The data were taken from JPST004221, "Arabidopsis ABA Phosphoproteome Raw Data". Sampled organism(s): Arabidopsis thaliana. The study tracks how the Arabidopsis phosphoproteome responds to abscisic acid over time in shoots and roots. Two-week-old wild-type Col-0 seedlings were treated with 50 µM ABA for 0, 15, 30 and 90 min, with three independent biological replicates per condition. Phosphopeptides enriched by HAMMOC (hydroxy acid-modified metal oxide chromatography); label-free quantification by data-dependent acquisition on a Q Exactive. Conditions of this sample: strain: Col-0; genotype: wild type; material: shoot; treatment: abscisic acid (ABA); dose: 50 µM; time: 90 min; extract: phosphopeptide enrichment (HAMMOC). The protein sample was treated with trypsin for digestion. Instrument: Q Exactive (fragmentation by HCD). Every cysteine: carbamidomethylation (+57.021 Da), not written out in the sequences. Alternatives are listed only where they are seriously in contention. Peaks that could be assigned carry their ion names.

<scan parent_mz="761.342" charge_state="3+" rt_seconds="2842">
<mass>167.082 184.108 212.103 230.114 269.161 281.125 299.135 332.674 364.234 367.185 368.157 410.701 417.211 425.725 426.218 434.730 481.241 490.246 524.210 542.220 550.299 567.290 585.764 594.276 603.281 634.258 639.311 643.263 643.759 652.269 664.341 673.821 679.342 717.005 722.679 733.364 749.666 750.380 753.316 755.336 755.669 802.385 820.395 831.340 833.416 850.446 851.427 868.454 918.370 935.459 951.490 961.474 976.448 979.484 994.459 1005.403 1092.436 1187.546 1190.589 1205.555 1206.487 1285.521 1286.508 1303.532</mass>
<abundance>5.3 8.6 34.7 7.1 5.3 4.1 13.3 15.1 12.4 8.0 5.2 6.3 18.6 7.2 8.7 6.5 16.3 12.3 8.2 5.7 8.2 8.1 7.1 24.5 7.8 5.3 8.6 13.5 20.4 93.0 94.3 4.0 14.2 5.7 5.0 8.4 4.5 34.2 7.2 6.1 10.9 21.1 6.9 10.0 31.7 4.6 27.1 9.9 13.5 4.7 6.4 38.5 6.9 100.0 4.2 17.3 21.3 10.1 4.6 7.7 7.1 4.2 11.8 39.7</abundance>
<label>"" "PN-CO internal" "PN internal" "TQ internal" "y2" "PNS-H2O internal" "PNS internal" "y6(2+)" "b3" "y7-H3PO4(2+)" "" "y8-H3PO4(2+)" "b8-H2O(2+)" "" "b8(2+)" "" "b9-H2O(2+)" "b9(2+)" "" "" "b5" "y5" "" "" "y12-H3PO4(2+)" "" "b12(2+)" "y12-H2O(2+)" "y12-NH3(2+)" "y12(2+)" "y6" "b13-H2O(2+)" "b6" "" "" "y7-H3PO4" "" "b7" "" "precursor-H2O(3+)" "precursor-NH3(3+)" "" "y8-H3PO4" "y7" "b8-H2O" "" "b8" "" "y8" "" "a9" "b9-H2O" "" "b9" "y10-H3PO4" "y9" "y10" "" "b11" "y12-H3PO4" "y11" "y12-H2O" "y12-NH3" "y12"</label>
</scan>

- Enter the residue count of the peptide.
  Residue count: 21.

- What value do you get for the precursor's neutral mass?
  2281.004 Da, found by subtracting 1.00728 from the m/z and multiplying the difference by 3.

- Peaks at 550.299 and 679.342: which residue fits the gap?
  The step is 129.043; glutamate (E) has residue mass 129.043 and matches it.

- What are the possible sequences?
  - LLHGEEATQPNSSSS(ph)PPNSHL - 99%

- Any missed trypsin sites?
  No, none.

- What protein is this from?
  Transcription factor TCP10 (TCP10, O82277), residues 341 to 361; number of other genes with the same peptide: 1.

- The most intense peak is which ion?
  The ion observed at m/z 979.484 is b9. It represents the first 9 residues (LLHGEEATQ), charge 1+.